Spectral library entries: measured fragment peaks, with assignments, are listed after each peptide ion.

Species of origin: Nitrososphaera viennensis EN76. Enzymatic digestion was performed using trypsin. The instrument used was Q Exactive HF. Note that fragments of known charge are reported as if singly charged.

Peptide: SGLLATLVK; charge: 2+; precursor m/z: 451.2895
70.066 55%
72.081 10% (immonium V)
84.081 28% (immonium K-NH3)
86.097 100% (immonium L/I)
120.081 43%
129.102 50% (y1-H2O)
130.086 30% (y1-NH3)
143.118 23%
145.061 6% (b2)
147.113 50% (y1)
155.081 11%
166.086 29%
167.082 5%
168.065 8%
169.134 8%
171.113 13%
183.149 10%
185.092 14%
191.118 4%
193.133 14%
196.060 25%
199.180 5%
211.144 5%
213.087 6%
217.137 9%
221.128 49%
223.107 4%
228.135 5%
245.131 3%
246.181 8% (y2)
249.123 19%
258.145 11% (b3)
280.129 8%
281.134 14%
286.176 6% (int LAT)
291.134 27%
294.181 30%
300.154 6%
308.160 14%
309.144 4%
350.170 10%
365.218 34%
378.166 5%
460.312 5% (y4)
464.287 19%
477.234 4%
491.251 4%
519.244 6%
531.350 20% (y5)
543.351 7%
575.319 42%
590.279 9%
593.329 43%
644.433 29% (y6)
656.432 5%
670.394 12%
688.400 7%
716.396 11%
757.517 3% (y7)
785.454 20%
813.450 6%
823.435 3%
865.446 16%
883.456 18%
Confidence: confident

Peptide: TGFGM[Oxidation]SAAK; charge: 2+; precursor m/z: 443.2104
64.978 13%
70.066 8%
72.081 15%
74.061 65% (a1)
84.045 14%
84.081 24% (immonium K-NH3)
86.097 11%
87.056 3%
91.058 2%
101.071 3%
101.108 2% (immonium K)
102.055 6%
110.071 4%
113.071 5%
115.050 2%
120.081 100% (immonium F)
129.102 27% (y1-H2O)
130.086 8% (y1-NH3)
131.081 27% (a2)
136.076 2%
141.066 2% (b2-H2O)
147.113 17% (y1)
158.964 91%
159.076 40% (b2)
167.055 6%
175.119 6%
177.102 17% (int GF-CO)
200.139 2% (y2-H2O)
205.097 9% (int GF)
211.078 3%
217.082 2%
218.150 9% (y2)
221.085 5%
223.107 6%
239.095 18%
288.135 2% (b3-H2O)
289.187 4% (y3)
299.061 3%
306.143 2% (b3)
330.916 3%
332.176 3%
345.156 2% (b4-H2O)
348.927 4%
352.133 2% (int FGM[Oxidation])
355.070 2%
376.219 10% (y4)
385.219 9%
406.174 2%
424.833 5%
428.262 2%
434.169 2%
434.204 3% (precursor-H2O^2)
456.256 5%
459.255 3% (y5-CH4SO)
516.278 32% (y6-CH4SO)
517.241 2%
523.256 6% (y5)
580.275 61% (y6)
644.335 3%
663.346 23% (y7-CH4SO)
720.368 20% (y8-CH4SO)
727.343 43% (y7)
757.413 2%
784.364 22% (y8)
Confidence: confident

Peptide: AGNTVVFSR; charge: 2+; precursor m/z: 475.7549
70.066 9%
72.081 9% (immonium V)
74.060 3% (immonium T)
84.045 4%
84.081 6%
86.097 24%
87.056 20% (immonium N)
88.040 3%
91.058 5%
101.071 7% (a2)
120.081 9% (immonium F)
129.066 12% (b2)
129.102 8%
147.113 3%
158.964 5%
171.076 2%
172.071 4% (int GN)
173.129 5% (int TV-CO)
175.119 16% (y1)
183.113 6% (int TV-H2O)
188.103 4% (int NT-CO)
198.087 4% (int NT-H2O)
201.123 15% (int TV)
216.098 6% (int NT)
229.118 6%
243.109 8% (b3)
245.124 6% (y2-NH3)
247.129 2%
252.109 3%
255.109 3%
262.151 8% (y2)
269.161 3%
283.139 3%
297.156 4%
299.135 4%
326.146 15% (b4-H2O)
344.156 6% (b4)
354.177 5%
380.191 4%
380.214 3%
392.192 4% (y3-NH3)
397.220 4%
398.203 10%
409.219 29% (y3)
409.247 3%
425.214 7% (b5-H2O)
426.198 3% (b5-NH3)
431.232 5% (y8-H2O^2)
458.272 3%
466.750 4% (precursor-H2O^2)
508.288 100% (y4)
586.368 3%
607.356 45% (y5)
690.393 5% (y6-H2O)
699.449 2%
708.405 23% (y6)
804.433 12% (y7-H2O)
822.443 6% (y7)
862.437 2% (y8-NH3)
879.467 3% (y8)
949.393 4%
1068.593 5%
1179.628 4%
1197.633 9%
Confidence: confident

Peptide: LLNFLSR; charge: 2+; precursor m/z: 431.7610
64.978 4%
70.066 1%
72.081 2%
73.047 6%
74.047 1%
75.000 4%
75.044 1%
76.997 1%
86.097 42% (immonium L/I)
87.044 2%
87.056 1% (immonium N)
89.060 1%
91.058 29%
92.057 5%
93.055 5%
98.985 100%
99.044 7%
115.780 1%
116.995 4%
120.081 3% (immonium F)
129.102 2%
133.086 2%
149.045 2%
150.044 1%
151.042 2%
158.964 15%
161.018 1%
167.055 11%
168.055 3%
169.052 4%
175.119 2% (y1)
199.180 20% (a2)
201.123 1%
203.091 1%
207.112 1%
208.953 27%
210.950 31%
212.947 3%
227.040 1%
227.175 5% (b2)
228.134 1%
234.123 1%
235.107 1%
262.119 1%
262.151 2% (y2)
318.922 2%
320.919 7%
322.916 5%
343.015 3%
344.015 5%
344.976 5%
345.975 10%
359.028 5%
360.029 16%
361.025 32%
362.026 57%
375.234 5% (y3)
379.195 2%
414.084 5%
416.036 6%
522.303 5% (y4)
619.320 2% (y5-NH3)
636.345 31% (y5)
749.430 5% (y6)
Confidence: confident